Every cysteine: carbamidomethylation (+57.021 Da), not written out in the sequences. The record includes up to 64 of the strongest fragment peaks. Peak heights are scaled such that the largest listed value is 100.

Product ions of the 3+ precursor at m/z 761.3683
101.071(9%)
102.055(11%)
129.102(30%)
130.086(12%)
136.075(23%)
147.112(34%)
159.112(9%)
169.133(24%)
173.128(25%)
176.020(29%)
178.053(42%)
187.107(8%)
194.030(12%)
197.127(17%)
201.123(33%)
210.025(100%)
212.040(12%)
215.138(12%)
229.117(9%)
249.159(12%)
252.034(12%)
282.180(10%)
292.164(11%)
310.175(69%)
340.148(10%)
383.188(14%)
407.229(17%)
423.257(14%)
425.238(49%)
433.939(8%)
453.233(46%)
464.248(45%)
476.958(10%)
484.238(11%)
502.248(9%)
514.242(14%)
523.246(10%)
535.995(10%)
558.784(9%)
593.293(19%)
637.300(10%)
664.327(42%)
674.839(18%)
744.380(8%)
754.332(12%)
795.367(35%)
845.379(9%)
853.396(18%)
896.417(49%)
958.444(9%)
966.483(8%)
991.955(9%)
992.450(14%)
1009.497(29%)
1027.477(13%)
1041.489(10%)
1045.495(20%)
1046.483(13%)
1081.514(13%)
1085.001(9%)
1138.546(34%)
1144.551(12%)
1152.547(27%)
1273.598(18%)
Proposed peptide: LSVSGRDENSVELTMAEGPYK
Match probability: 99%
Also possible: none
Elemental formula: C96H156N26O36S; Calculated mass: 2281.0896 Da; Mass error: -2.9 ppm; Matched intensity: 56%; Bonds covered: 15 of 20; Measured neutral mass: 2281.083 Da; Stretches of unproven order: S4-N9
Peaks accounted for: 310.175 (y2); 896.417 (y8); 464.248 (y4); 664.327 (y6); 795.367 (y7); 1138.546 (y10); 147.112 (y1); 201.123 (b2); 129.102 (y1-H2O); 1009.497 (y9); 173.128 (a2); 136.075 (Y immonium); 1045.495 (b10); 593.293 (y5); 1273.598 (b12); 197.127 (int LT-H2O); 407.229 (y3); 514.242 (b10-H2O^2+); 992.450 (y18^2+ 13C); 1027.477 (b10-H2O); 215.138 (int LT); 130.086 (y1-NH3); 1144.551 (b11); 102.055 (E immonium); 292.164 (b6-NH3^2+); 523.246 (b10^2+); 637.300 (b12^2+); 282.180 (b3-H2O); 1041.489 (y19^2+); 958.444 (b9); 159.112 (int SV-CO); 229.117 (int VE); 1085.001 (y20^2+); 991.955 (y18^2+); 187.107 (int SV)

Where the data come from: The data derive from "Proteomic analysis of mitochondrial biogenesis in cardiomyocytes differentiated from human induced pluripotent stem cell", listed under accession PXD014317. Species listed for the study: Homo sapiens and Mus musculus. Recorded for this sample: material: iPSC-derived cardiomyocytes; time: day 13 of differentiation; extract: mitochondria-enriched protein extract. The sample was digested using trypsin. MS/MS acquired on Q Exactive.